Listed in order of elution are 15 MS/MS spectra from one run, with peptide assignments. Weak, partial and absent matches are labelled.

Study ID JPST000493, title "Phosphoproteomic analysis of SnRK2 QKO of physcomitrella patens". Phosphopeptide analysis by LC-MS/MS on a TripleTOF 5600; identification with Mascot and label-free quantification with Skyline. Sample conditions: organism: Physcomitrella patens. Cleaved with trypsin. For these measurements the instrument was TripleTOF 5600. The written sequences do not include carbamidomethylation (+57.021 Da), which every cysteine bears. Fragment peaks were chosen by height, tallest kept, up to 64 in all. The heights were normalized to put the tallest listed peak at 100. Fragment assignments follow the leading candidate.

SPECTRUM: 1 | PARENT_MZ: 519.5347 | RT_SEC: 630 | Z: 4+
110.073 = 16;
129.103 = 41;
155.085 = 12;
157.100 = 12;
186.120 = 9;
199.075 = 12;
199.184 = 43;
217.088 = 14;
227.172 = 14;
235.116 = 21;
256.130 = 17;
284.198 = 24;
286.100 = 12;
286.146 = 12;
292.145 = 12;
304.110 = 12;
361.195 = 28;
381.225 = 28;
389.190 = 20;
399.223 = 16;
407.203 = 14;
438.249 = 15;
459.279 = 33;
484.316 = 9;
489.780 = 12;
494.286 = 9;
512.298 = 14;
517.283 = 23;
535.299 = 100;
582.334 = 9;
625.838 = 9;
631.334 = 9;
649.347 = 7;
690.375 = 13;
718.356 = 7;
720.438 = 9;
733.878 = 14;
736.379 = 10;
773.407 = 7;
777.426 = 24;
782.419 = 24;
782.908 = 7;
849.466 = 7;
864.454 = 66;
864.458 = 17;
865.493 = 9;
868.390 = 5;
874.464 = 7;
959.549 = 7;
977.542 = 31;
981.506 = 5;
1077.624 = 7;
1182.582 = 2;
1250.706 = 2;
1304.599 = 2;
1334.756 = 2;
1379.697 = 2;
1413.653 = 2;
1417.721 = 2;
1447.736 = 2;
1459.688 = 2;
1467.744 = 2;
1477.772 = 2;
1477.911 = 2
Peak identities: 535.299: y5, 199.184: a2, 129.103: y1-H2O, 977.542: y10, 381.225: y3, 777.426: y8, 782.419: y16^2, 284.198: b3, 235.116: internal-PH, 389.190: internal-PGPH, 864.458: y9, 110.073: H immonium, 399.223: internal-IGVE, 438.249: y4, 227.172: b2, 512.298: b5, 733.878: y15^2, 690.375: y14^2, 286.100: internal-SES-H2O, 304.110: internal-SES, 582.334: y12^2, 625.838: y13^2, 773.407: y16-H2O^2, 959.549: y10-H2O, 981.506: y20^2, 1250.706: y13
Shortlist: {"IIGVEPSESSVLSGGKPGPHK": "high, 99%"}
Modifications: none; Elemental formula: C91H151N25O30; Calculated monoisotopic mass: 2074.1059 Da; Precursor mass error: +1.8 ppm; Explained intensity: 57%; Cleavages seen: 14 of 20; Order not shown by the fragments: V4-E5, S10-V11, G14-K16, P19-K21

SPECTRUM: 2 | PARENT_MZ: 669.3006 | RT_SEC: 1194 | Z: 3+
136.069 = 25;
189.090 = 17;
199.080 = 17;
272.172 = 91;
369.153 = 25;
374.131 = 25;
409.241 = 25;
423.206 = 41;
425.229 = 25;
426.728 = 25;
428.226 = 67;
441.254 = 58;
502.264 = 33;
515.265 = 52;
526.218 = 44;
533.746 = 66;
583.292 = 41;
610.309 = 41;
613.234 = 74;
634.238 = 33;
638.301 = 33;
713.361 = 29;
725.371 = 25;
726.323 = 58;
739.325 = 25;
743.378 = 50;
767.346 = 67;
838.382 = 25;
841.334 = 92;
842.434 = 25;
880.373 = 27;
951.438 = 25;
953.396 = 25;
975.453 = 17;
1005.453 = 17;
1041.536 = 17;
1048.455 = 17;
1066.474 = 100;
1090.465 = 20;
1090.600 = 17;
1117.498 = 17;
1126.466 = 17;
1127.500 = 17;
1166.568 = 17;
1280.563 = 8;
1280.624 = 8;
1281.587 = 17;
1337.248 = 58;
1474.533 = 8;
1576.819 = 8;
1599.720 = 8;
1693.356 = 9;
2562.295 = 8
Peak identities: 1066.474: b10, 841.334: y7, 272.172: y2, 613.234: y5, 428.226: y4-H3PO4, 767.346: b7, 533.746: b10^2, 726.323: y6, 515.265: y5-H3PO4, 743.378: y7-H3PO4, 423.206: b4, 638.301: b6, 842.434: y8-H3PO4, 951.438: b9, 1048.455: b10-H2O, 1126.466: y10, 1280.563: b12
Shortlist: {"IGDHSQELADVDLSSS[+79.9663]PR": "fairly high, 95%"}
Modifications: phosphorylation on S16; Elemental formula: C79H129N24O35P; Calculated monoisotopic mass: 2004.8790 Da; Precursor mass error: +0.5 ppm; Explained intensity: 51%; Cleavages seen: 10 of 17; Order not shown by the fragments: I1-H4, S5-Q6, S14-S16, P17-R18

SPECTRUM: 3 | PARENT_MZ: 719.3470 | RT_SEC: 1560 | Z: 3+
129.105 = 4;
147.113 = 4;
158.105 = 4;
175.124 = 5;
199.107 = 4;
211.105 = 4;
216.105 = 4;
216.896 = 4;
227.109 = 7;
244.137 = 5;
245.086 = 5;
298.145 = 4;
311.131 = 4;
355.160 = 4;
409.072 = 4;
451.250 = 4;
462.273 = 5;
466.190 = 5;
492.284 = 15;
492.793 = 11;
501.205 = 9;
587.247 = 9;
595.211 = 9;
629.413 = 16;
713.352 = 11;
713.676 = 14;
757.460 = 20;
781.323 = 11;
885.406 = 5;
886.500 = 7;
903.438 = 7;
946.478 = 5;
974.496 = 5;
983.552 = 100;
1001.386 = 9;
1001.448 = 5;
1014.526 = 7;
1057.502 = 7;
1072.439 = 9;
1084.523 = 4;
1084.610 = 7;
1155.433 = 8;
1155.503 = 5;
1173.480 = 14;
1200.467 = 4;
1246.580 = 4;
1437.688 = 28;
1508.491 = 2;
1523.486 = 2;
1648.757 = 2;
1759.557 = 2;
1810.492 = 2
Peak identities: 983.552: y8, 757.460: y6, 492.284: y8^2, 713.676: parent-NH3^3, 1173.480: b11, 713.352: parent-H2O^3, 781.323: b7-H2O, 1072.439: b10, 501.205: b9^2, 587.247: b11^2, 1001.386: b9, 886.500: y7, 1084.610: y9, 244.137: b2, 199.107: internal-TP, 355.160: internal-PEQ
Shortlist: {"SRS[+79.9663]TTSVSDATPEQIEIVR": "very low, 25%", "SRSTTS[+79.9663]VSDATPEQIEIVR": "very low, 15%", "SRSTT[+79.9663]SVSDATPEQIEIVR": "very low, 15%", "SRST[+79.9663]TSVSDATPEQIEIVR": "very low, 15%"}
The peaks do not settle the modification site.

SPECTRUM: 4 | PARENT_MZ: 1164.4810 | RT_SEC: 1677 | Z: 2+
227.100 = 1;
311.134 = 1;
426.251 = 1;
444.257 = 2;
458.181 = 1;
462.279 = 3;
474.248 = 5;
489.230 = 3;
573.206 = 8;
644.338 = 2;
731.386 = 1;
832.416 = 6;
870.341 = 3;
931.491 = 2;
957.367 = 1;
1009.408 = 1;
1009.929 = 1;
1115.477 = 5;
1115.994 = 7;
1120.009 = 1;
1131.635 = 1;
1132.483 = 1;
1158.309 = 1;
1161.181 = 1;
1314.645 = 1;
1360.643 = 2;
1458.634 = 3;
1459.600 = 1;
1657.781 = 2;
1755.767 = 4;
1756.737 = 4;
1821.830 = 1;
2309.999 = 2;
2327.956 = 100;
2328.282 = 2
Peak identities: 2327.956: parent, 573.206: b4, 832.416: y9, 1115.477: parent-H3PO4^2, 474.248: y5, 1755.767: y18, 1756.737: b17-H3PO4, 870.341: b7, 1458.634: y15, 1657.781: y18-H3PO4, 644.338: y7, 1360.643: y15-H3PO4, 931.491: y10, 311.134: b2, 731.386: y8, 957.367: b8, 458.181: b3, 1009.408: y20^2, 1132.483: parent-CH4SO^2
Shortlist: {"FYM[+15.9949]DPEASDTGS[+79.9663]VTSGLGGANR": "low, 50%", "FYM[+15.9949]DPEASDT[+79.9663]GSVTSGLGGANR": "very low, 30%", "FYM[+15.9949]DPEAS[+79.9663]DTGSVTSGLGGANR": "very low, 5%"}
The peaks do not settle the modification site.

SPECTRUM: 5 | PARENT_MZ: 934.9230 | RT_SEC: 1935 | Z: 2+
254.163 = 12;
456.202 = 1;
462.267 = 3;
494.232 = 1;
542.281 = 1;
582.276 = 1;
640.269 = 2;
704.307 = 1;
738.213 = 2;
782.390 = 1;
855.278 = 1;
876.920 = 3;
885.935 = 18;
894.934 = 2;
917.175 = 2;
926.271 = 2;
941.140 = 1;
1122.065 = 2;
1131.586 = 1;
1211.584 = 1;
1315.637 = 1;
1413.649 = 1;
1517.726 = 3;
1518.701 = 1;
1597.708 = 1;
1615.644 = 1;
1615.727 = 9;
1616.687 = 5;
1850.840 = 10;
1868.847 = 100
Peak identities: 1868.847: parent, 885.935: parent-H3PO4^2, 254.163: b2, 1517.726: y14-H3PO4, 640.269: b6-H3PO4, 1131.586: y10, 1315.637: y12-H3PO4, 1413.649: y12
Shortlist: {"RPSDS[+79.9663]DVESEALQVTR": "low, 40%", "RPSDSDVES[+79.9663]EALQVTR": "very low, 10%", "RPS[+79.9663]DSDVESEALQVTR": "very low, 5%"}
The peaks do not settle the modification site.

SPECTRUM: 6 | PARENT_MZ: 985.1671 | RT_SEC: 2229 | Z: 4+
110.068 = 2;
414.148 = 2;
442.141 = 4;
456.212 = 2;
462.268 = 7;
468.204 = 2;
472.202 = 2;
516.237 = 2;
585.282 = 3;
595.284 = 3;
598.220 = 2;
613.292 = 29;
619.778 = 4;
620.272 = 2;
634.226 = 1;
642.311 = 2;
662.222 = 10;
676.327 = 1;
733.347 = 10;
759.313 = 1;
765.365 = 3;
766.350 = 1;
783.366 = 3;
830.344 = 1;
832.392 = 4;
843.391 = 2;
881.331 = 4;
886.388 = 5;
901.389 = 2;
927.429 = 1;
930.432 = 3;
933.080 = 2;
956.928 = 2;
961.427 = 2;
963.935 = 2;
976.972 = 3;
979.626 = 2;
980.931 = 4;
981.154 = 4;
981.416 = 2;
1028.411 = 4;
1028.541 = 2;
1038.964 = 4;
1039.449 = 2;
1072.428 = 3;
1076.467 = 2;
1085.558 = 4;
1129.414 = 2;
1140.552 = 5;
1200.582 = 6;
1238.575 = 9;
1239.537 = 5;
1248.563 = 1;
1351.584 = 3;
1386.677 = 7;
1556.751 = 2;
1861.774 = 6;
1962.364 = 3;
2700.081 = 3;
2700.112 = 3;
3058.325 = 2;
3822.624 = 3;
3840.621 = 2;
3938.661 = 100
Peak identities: 613.292: y5, 662.222: b5, 1861.774: b17, 1140.552: y10-H3PO4, 1038.964: y17^2, 881.331: y7, 1028.411: y8, 442.141: b3, 619.778: y10^2, 1072.428: b9, 783.366: y7-H3PO4, 2700.112: b24, 595.284: y5-H2O, 930.432: y8-H3PO4, 414.148: a3, 516.237: y4
Shortlist: {"[+42.0106]-M[+15.9949]DHGYPANQGPTPAHNDIHTQDDEPLFTS[+79.9663]PPEDR": "medium, 80%", "[+42.0106]-M[+15.9949]DHGYPANQGPTPAHNDIHTQDDEPLFT[+79.9663]SPPEDR": "very low, 10%"}
The peaks do not settle the modification site.
Likely also present: DAVEGLGEDGPVVGGEVTDR, 2+, precursor 985.97. Ions: 472.202: b5, 642.311: b7, 676.327: y6, 733.347: y7, 1028.541: y10, 1085.558: y11, 1200.582: y12, 1556.751: y16

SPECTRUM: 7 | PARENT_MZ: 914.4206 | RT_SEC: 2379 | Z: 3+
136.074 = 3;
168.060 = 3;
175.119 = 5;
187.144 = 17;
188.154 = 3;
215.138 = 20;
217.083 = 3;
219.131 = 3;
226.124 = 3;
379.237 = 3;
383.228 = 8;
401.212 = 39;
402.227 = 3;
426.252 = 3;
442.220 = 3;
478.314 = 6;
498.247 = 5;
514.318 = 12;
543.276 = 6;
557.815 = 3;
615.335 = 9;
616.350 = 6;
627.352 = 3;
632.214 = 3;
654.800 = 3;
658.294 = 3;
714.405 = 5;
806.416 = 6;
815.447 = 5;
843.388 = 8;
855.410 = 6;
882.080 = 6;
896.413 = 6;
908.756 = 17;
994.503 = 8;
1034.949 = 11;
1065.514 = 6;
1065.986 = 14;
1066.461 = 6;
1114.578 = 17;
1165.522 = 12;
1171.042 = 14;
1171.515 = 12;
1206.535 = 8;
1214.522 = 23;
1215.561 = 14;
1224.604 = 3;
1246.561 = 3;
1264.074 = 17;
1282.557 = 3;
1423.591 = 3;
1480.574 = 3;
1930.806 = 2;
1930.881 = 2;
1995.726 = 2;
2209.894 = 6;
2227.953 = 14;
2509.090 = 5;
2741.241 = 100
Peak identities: 2741.241: parent, 401.212: y3, 1214.522: y21^2, 215.138: b2, 1114.578: y10, 1264.074: y22^2, 187.144: a2, 908.756: parent-NH3^3, 2227.953: b20, 1171.042: b21^2, 1165.522: y21-H3PO4^2, 514.318: b5, 615.335: y5, 383.228: b4-H2O, 2209.894: y19-H2O, 806.416: y15-H3PO4^2, 855.410: y15^2, 175.119: y1, 714.405: y6, 815.447: y7, 2509.090: y22-H2O
Shortlist: {"TIVSLCNEDSNARS[+79.9663]PSDTVTIPER": "medium, 75%", "TIVSLCNEDS[+79.9663]NARSPSDTVTIPER": "very low, 15%"}
The peaks do not settle the modification site.

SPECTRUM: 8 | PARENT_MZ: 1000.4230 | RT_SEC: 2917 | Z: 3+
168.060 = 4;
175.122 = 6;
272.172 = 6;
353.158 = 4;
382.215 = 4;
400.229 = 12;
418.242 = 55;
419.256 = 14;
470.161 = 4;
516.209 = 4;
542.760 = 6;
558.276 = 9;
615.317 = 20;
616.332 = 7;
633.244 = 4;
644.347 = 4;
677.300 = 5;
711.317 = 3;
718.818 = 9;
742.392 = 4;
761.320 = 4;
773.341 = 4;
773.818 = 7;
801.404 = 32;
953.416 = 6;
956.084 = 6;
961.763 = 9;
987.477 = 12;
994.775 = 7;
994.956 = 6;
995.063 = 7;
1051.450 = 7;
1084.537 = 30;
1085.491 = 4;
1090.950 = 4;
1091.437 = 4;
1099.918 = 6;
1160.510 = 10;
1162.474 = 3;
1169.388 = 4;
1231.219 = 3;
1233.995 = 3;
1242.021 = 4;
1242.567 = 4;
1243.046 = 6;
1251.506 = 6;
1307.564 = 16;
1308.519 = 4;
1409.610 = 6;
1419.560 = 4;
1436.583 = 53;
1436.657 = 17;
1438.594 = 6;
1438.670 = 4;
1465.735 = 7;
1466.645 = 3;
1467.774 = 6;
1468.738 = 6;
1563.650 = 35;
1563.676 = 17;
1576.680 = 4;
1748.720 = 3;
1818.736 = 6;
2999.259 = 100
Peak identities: 1436.583: b12, 1563.650: y14, 801.404: y7, 1084.537: y10, 615.317: y6, 1307.564: b11, 987.477: y9, 773.818: y14-NH3^2, 272.172: y2, 175.122: y1, 542.760: y10^2, 1099.918: b19^2, 1251.506: y11, 353.158: b3, 773.341: y14-H2O^2, 1091.437: b19-NH3^2, 1419.560: b12-NH3, 1748.720: b15, 1162.474: y20^2
Shortlist: {"NTHPPEPEEEFEPNTS[+79.9663]PGEWGGQTPR": "fairly high, 90%"}
Modifications: phosphorylation on S16; Elemental formula: C126H180N35O49P; Calculated monoisotopic mass: 2998.2407 Da; Precursor mass error: +2.2 ppm; Explained intensity: 38%; Cleavages seen: 11 of 25; Order not shown by the fragments: N1-H3, P4-E6, P7-F11, P13-T15, G18-E19, G21-T24

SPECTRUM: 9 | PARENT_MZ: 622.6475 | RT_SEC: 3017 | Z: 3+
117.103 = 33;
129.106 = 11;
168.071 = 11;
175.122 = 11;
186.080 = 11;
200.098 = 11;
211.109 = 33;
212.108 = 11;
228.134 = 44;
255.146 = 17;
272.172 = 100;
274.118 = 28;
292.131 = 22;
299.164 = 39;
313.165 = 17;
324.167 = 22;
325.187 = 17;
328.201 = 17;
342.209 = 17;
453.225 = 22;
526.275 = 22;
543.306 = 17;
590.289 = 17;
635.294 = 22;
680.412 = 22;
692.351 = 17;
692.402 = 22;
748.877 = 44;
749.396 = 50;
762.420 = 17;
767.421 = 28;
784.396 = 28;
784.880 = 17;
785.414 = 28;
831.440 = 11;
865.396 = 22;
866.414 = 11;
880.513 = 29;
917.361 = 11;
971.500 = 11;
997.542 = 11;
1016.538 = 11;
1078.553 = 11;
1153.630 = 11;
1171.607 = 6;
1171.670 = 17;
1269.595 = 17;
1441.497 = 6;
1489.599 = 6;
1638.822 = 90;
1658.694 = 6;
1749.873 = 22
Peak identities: 272.172: y2, 1638.822: y17, 228.134: b2, 748.877: y15^2, 211.109: b2-NH3, 880.513: y9-H3PO4, 274.118: internal-GSF-H2O, 767.421: y8-H3PO4, 784.396: y16^2, 865.396: y8, 292.131: internal-GSF, 635.294: y12^2, 255.146: y2-NH3, 1269.595: y12, 175.122: y1, 1171.607: y12-H3PO4
Shortlist: {"VQAAGGLGSFLGGKPSS[+79.9663]PR": "medium, 75%", "VQAAGGLGSFLGGKPS[+79.9663]SPR": "very low, 15%"}
The peaks do not settle the modification site.

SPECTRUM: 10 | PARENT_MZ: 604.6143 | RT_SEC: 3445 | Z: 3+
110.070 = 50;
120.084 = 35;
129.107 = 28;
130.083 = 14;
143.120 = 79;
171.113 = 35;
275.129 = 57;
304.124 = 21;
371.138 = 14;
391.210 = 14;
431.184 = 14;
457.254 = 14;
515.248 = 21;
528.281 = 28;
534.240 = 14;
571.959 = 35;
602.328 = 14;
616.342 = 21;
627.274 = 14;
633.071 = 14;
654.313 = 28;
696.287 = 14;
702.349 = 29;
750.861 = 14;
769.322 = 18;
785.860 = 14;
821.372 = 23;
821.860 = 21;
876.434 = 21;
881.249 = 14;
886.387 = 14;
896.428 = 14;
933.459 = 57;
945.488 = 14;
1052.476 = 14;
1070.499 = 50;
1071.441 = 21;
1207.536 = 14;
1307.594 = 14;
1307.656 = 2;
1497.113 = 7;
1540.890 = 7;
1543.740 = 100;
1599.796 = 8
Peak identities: 1543.740: y15-H3PO4, 143.120: a2, 933.459: y9, 275.129: internal-HH, 110.070: H immonium, 1070.499: y10, 120.084: F immonium, 171.113: b2, 571.959: parent-H3PO4^3, 702.349: y13^2, 528.281: y4, 821.372: y15^2, 876.434: y8, 391.210: b8-H3PO4^2, 431.184: b8-H2O^2, 785.860: y14^2, 1052.476: y10-H2O
Shortlist: {"GIAS[+79.9663]PVHHGGGFSSFFK": "fairly high, 90%"}
Modifications: phosphorylation on S4; Elemental formula: C81H115N22O24P; Calculated monoisotopic mass: 1810.8192 Da; Precursor mass error: +1.0 ppm; Explained intensity: 61%; Cleavages seen: 7 of 16; Order not shown by the fragments: G1-I2, P5-H7, G10-S13, S14-K17

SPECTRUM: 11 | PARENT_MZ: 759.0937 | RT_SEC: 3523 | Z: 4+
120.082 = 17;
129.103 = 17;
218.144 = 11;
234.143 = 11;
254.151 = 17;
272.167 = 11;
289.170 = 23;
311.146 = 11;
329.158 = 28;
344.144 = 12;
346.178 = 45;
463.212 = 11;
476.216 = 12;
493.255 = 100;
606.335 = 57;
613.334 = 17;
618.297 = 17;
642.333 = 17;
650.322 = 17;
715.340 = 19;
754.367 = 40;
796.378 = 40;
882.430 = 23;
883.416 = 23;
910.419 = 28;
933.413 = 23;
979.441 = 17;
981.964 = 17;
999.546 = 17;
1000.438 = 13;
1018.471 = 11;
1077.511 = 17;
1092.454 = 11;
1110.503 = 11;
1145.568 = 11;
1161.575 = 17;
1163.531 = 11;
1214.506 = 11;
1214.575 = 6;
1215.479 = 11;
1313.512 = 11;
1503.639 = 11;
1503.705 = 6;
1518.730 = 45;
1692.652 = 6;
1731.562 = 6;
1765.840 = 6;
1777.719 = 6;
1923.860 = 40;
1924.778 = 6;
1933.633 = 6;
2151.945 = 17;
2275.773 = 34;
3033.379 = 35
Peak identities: 493.255: y4, 606.335: y5, 346.178: y3, 1923.860: b19, 329.158: y3-NH3, 882.430: y7, 120.082: F immonium, 979.441: y8-H2O, 2151.945: b21, 344.144: internal-DLD, 476.216: y4-NH3, 1110.503: y9, 1214.506: b23^2
Shortlist: {"DLKPSAPPSSTHDDAAM[+15.9949]ADLDEM[+15.9949]IFGNR": "low, 60%"}

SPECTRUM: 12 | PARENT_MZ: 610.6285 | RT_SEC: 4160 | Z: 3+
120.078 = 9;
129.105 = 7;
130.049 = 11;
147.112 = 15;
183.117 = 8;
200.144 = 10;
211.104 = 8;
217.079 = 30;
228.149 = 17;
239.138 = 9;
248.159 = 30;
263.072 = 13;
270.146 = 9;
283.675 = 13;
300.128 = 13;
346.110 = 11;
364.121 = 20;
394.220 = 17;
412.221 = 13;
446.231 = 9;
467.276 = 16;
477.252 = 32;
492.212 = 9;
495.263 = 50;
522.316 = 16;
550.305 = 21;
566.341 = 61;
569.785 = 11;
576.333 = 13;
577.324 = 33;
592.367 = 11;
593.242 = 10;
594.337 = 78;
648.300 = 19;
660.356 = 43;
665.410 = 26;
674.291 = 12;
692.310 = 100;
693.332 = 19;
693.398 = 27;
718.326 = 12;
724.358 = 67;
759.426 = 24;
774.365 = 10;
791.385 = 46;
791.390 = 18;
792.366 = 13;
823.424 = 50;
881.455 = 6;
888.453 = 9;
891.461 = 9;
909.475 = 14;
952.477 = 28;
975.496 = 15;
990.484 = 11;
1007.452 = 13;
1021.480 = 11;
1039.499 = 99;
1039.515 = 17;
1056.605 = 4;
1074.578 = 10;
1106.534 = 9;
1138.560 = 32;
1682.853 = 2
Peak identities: 692.310: b6, 1039.499: y9, 594.337: b6-H3PO4, 724.358: y6, 823.424: y7, 495.263: b5-H3PO4, 791.385: b7, 660.356: y6-CH4SO, 577.324: y5, 1138.560: y10, 248.159: y2, 952.477: y8, 693.398: b7-H3PO4, 759.426: y7-CH4SO, 394.220: b4-H3PO4, 228.149: b2, 147.112: y1, 975.496: y9-CH4SO, 909.475: b9-H3PO4, 1007.452: b9, 263.072: internal-M[+15.9949]D, 412.221: y7^2, 674.291: b6-H2O, 1021.480: y9-H2O, 569.785: y10^2, 593.242: b5, 774.365: b7-NH3, 1106.534: b10
Shortlist: {"RAPS[+79.9663]TVVSEVM[+15.9949]DTITK": "fairly high, 95%", "RAPST[+79.9663]VVSEVM[+15.9949]DTITK": "very low, 5%"}
The peaks do not settle the modification site.
Modifications: phosphorylation on S4 and oxidation on M11; Elemental formula: C73H129N20O30PS; Calculated monoisotopic mass: 1828.8642 Da; Precursor mass error: -0.3 ppm; Explained intensity: 63%; Cleavages seen: 10 of 15; Order not shown by the fragments: R1-A2, P3-T5, D12-I14

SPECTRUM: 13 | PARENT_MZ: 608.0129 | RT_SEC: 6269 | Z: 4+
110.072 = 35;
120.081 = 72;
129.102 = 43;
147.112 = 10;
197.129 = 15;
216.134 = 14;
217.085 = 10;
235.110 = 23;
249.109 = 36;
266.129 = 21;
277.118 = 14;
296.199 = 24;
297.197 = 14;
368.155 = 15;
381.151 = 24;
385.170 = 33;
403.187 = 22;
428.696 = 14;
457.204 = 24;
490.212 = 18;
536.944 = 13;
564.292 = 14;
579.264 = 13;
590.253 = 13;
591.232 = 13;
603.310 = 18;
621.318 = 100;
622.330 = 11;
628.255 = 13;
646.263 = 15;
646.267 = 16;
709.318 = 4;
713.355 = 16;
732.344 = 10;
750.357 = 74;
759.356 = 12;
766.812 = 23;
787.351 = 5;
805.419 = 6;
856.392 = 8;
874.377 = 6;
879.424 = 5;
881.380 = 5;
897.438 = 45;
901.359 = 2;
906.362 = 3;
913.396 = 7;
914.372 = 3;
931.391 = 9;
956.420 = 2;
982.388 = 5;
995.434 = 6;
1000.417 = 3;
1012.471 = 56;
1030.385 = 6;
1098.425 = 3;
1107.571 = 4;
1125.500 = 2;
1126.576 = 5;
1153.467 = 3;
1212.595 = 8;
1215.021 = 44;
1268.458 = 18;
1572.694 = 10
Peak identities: 621.318: y6, 750.357: y7, 120.081: F immonium, 1012.471: y9, 897.438: y8, 1215.021: parent^2, 129.102: y1-H2O, 110.072: H immonium, 385.170: b3-H2O, 766.812: b14^2, 403.187: b3, 266.129: b2, 490.212: b4, 603.310: y6-H2O, 646.267: b6-H3PO4, 564.292: y5, 277.118: internal-FE, 216.134: internal-SK, 759.356: b7-H3PO4, 147.112: y1, 732.344: y7-H2O, 1572.694: y15, 931.391: b9-H3PO4, 1212.595: y11, 874.377: b8-H3PO4, 995.434: y9-NH3, 879.424: y8-H2O
Shortlist: {"HQHSSS[+79.9663]LDGSTSLDFEGSDSKK": "low, 40%", "HQHSS[+79.9663]SLDGSTSLDFEGSDSKK": "low, 40%", "HQHS[+79.9663]SSLDGSTSLDFEGSDSKK": "very low, 10%", "HQHSSSLDGS[+79.9663]TSLDFEGSDSKK": "very low, 5%"}
The peaks do not settle the modification site.

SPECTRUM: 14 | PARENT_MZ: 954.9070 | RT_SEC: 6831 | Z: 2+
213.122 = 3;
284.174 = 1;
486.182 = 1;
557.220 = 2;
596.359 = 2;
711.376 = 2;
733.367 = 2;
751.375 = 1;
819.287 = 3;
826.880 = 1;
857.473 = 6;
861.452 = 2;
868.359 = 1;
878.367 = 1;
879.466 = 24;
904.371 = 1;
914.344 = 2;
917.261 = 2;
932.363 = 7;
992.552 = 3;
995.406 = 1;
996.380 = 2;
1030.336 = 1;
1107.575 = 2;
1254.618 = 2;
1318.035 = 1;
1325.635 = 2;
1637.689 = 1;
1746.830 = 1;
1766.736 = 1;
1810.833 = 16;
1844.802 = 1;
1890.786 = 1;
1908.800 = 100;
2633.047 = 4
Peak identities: 1908.800: parent, 879.466: y8, 932.363: b9-H3PO4, 992.552: y9, 819.287: b8-H3PO4, 1107.575: y10, 596.359: y5, 557.220: b6-H3PO4, 1254.618: y11, 1325.635: y12, 917.261: b8, 711.376: y6, 861.452: y8-H2O, 486.182: b5-H3PO4, 1030.336: b9, 904.371: y16^2, 284.174: y2, 826.880: y15-H3PO4^2
Shortlist: {"TGS[+79.9663]EEAM[+15.9949]DIPADQALHK": "fairly high, 95%"}
Modifications: phosphorylation on S3 and oxidation on M7; Elemental formula: C75H122N21O33PS; Calculated monoisotopic mass: 1907.7972 Da; Precursor mass error: +1.2 ppm; Explained intensity: 77%; Cleavages seen: 9 of 16; Order not shown by the fragments: G2-E5, P10-A11, Q13-L15, H16-K17

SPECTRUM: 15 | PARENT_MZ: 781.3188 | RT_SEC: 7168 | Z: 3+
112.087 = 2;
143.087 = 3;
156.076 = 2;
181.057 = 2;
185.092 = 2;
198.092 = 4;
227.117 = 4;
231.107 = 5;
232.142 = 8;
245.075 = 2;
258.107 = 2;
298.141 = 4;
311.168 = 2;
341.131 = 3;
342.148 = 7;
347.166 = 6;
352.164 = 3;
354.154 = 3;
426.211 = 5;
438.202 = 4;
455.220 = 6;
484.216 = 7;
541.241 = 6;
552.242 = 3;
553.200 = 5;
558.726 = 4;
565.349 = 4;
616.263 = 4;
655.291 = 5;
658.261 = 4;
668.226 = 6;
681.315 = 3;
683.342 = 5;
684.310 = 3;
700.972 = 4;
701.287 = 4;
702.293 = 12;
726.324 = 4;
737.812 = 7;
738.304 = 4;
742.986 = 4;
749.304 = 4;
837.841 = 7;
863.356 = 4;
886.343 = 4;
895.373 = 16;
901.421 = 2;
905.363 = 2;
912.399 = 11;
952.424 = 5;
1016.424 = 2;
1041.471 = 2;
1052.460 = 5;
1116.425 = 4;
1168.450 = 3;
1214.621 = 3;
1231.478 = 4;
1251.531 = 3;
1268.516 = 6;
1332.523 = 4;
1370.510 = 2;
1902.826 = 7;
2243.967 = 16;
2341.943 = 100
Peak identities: 2341.943: parent, 895.373: y17^2, 702.293: y13^2, 912.399: y8, 232.142: y2, 737.812: y14^2, 342.148: b4-H3PO4, 1902.826: y18, 541.241: y5, 455.220: b5-H3PO4, 347.166: y3, 668.226: b6, 1268.516: y12-CH4SO, 553.200: b5, 655.291: y6, 683.342: b7-H3PO4, 558.726: y10^2, 1332.523: y12, 1231.478: y11, 658.261: y12-NH3^2, 112.087: R-NH3 immonium
Shortlist: {"S[+79.9663]GSQLDLSAATDGM[+15.9949]QENGHDGR": "low, 50%", "SGS[+79.9663]QLDLSAATDGM[+15.9949]QENGHDGR": "low, 50%"}
The peaks do not settle the modification site.